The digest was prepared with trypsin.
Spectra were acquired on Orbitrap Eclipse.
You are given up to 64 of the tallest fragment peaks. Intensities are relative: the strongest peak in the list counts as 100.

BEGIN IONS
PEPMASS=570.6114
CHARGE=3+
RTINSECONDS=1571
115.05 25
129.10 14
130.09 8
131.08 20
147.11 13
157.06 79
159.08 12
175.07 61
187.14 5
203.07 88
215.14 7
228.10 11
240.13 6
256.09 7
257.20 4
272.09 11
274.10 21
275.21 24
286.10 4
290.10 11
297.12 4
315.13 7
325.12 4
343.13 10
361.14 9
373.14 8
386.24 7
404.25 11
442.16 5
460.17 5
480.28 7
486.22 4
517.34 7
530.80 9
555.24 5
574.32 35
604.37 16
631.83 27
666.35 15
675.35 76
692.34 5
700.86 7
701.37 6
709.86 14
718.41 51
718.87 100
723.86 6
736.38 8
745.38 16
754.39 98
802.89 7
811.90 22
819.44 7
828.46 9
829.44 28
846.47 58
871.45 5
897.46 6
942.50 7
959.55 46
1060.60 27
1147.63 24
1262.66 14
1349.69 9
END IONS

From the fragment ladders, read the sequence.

With m/z 570.6114 and charge 3+, the precursor has a neutral mass of 1708.812 Da.

y series | from C-terminus | start H2O + H+ (19.018):
y1 147.11: +128.09 = K
y2 275.21: +128.10 = K
y3 404.25: +129.04 = E
y4 517.34: +113.09 = L/I
y5 604.37: +87.03 = S
y6 718.41: +114.04 = N
y7 846.47: +128.06 = Q
y8 959.55: +113.08 = L/I
y9 1060.60: +101.05 = T
y10 1147.63: +87.03 = S
y11 1262.66: +115.03 = D
y12 1349.69: +87.03 = S
From the final y ion to the full peptide (MH+): 360.13 = a stretch of undetermined residues

b ladder, starting at 1.007 for a proton, read from the N-terminus:
b2 203.07: +202.06 = possibly A + M, or D + S
b3 274.10: +71.03 = A
b4 361.14: +87.04 = S

The steps fix (202.06 Da)ASSDSTLQNSLEKK, where a mass stands for residues that they leave open. L = Leu or Ile.

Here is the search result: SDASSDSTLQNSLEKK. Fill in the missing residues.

Gap 202.06 -> SD (202.059)
The whole peptide comes to 1708.812 Da, against 1708.812 measured.

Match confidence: 99%
What each peak is: y13²⁺ 718.87; y14²⁺ 754.39; b2 203.07; y12²⁺ 675.35; a2 175.07; y7 846.47; y6 718.41; y8 959.55; y10²⁺ 574.32; y7-NH3 829.44; y11²⁺ 631.83; y9 1060.60; y2 275.21; y10 1147.63; y15²⁺ 811.90; b3 274.10; int AS-CO 131.08; y5 604.37; y14-H2O²⁺ 745.38; y12-H2O²⁺ 666.35; y11 1262.66; y13-H2O²⁺ 709.86; y1-H2O 129.10; y1 147.11; int AS 159.08; int SSD 290.10; int SSD-H2O 272.09; y3 404.25; b4-H2O 343.13; y9²⁺ 530.80; y12 1349.69; y7-H2O 828.46; b4 361.14; y1-NH3 130.09; y15-H2O²⁺ 802.89; b3-H2O 256.09; y8²⁺ 480.28; y4 517.34; y3-H2O 386.24; int TL 215.14; int TL-CO 187.14; y2-H2O 257.20